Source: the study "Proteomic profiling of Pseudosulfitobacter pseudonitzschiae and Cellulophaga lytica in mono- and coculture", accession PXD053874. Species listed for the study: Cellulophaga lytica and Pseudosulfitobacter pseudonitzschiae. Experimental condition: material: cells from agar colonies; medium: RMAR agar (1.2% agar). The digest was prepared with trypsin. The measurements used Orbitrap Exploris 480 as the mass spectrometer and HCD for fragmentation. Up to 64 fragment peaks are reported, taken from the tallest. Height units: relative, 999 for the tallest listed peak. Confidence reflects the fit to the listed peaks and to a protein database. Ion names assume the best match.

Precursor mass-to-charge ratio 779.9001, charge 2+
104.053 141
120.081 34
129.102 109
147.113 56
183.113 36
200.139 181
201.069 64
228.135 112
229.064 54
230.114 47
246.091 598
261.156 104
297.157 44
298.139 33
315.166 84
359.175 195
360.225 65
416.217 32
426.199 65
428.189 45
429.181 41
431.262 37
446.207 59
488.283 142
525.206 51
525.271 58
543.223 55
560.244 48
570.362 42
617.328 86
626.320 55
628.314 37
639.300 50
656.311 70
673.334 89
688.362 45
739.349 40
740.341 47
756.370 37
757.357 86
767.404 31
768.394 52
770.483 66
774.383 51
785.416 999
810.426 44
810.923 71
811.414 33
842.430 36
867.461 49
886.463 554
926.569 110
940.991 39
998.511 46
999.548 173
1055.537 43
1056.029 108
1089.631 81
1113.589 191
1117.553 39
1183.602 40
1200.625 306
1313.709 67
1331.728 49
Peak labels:
147.11 → y1 +K
261.16 → y2 +N
360.23 → y3 +V
431.26 → y4 +A
488.28 → y5 +G
617.33 → y6 +E
688.36 → y7 +A
785.42 → y8 +P
886.46 → y9 +T
999.55 → y10 +L
1113.59 → y11 +N
1200.63 → y12 +S
1313.71 → y13 +L
246.09 → b2 +MN
359.18 → b3 +L
446.21 → b4 +S
560.24 → b5 +N
673.33 → b6 +L
774.38 → b7 +T
129.10 → y1-H2O
767.40 → y8-H2O
768.39 → y8-NH3
1183.60 → y12-NH3
229.06 → b2-NH3
429.18 → b4-NH3
543.22 → b5-NH3
656.31 → b6-NH3
756.37 → b7-H2O
757.36 → b7-NH3
200.14 → internal-NL-CO
228.14 → internal-NL
297.16 → internal-NLS-H2O
298.14 → internal-PAE
315.17 → internal-NLS
416.22 → internal-SNLT
426.20 → internal-PAEGA
104.05 → immonium M
Leading candidate: MNLSNLTPAEGAVNK, probability 99%
Mods: none
Share of listed intensity explained: 78%
Bond coverage: 13 of 14
From protein: Large ribosomal subunit protein uL15 (rplO, F0RF11)
Residues: 1-15
Organism: Cellulophaga lytica
Neutral mass: 1557.786 Da